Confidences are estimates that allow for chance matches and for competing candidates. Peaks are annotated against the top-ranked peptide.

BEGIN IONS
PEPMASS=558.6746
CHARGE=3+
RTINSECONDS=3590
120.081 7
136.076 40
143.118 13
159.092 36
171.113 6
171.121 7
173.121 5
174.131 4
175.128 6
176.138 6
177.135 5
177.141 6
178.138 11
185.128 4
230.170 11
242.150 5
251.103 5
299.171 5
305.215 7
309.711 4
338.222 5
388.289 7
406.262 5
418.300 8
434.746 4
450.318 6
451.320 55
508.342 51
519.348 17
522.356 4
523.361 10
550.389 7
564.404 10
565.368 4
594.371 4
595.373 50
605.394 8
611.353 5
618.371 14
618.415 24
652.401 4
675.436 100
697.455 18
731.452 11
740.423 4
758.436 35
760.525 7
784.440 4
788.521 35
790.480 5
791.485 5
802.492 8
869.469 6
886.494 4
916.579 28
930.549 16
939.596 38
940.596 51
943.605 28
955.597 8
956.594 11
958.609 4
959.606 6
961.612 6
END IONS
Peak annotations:
451.320	y1 +K[TMTpro]
508.342	y2 +G
595.373	y3 +S
758.436	y4 +Y
886.494	y5 +Q
406.262	b1 +[TMTpro]-T
519.348	b2 +L
618.415	b3 +V
675.436	b4 +G
788.521	b5 +L
916.579	b6 +Q
740.423	y4-H2O
869.469	y5-NH3
434.746	y5-H2O^2
760.525	a5
143.118	internal GL-CO
171.113	internal GL
242.150	internal LQ
251.103	internal YS
299.171	internal GLQ
136.076	imm. Y
305.215	tag ion
Matches:
1. [TMTpro]-TLVGLQYSGK[TMTpro] (0.99)
Mods: a TMTpro tag on the N-terminus and a TMTpro tag on K10
Calculated monoisotopic mass: 1673.0009 Da
Backbone bonds with an ion: 9 of 9
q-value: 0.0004
Precursor neutral mass: 1673.002 Da
Termini: one end was not made by the enzyme
Residues whose order the peaks leave open: none

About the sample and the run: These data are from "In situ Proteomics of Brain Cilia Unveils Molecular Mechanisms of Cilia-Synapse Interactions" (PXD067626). The sample was prepared from Mus musculus. Peptides were produced with trypsin as the protease. Frag. method: HCD.